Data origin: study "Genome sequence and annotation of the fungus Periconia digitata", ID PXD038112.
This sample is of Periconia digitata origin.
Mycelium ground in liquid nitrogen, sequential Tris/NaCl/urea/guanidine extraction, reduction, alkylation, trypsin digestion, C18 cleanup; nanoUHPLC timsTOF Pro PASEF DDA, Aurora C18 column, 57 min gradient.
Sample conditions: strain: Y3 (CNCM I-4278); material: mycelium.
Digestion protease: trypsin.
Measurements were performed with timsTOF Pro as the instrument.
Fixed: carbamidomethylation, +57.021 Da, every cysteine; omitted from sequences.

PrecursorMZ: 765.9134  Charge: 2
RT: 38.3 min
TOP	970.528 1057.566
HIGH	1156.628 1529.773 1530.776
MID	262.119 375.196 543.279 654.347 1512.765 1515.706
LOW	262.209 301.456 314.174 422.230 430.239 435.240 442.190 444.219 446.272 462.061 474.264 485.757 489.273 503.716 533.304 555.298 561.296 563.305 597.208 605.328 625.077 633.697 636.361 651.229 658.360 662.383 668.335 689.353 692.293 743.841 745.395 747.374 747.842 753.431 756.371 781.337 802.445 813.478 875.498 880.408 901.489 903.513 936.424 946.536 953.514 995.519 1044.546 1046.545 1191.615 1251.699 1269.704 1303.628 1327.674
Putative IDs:
- FNIVSPAIEAWVGK (prob. 0.99)
Elemental formula: C73H111N17O19
Protein's organism: Periconia digitata
Neutral mass: 1529.812 Da
Matched peaks: y9 at 970.528 | y10 at 1057.566 | y11 at 1156.628 | b5-H2O at 543.279 | b3 at 375.196 | b2 at 262.119 | b4 at 474.264 | a5 at 533.304 | y7 at 802.445 | y4 at 489.273 | y12 at 1269.704 | b5 at 561.296 | b6 at 658.360 | b12 at 1327.674 | a4 at 446.272 | y9²⁺ at 485.757 | PAIEAW internal at 668.335 | b9-H2O at 953.514 | y6 at 689.353 | y12-H2O at 1251.699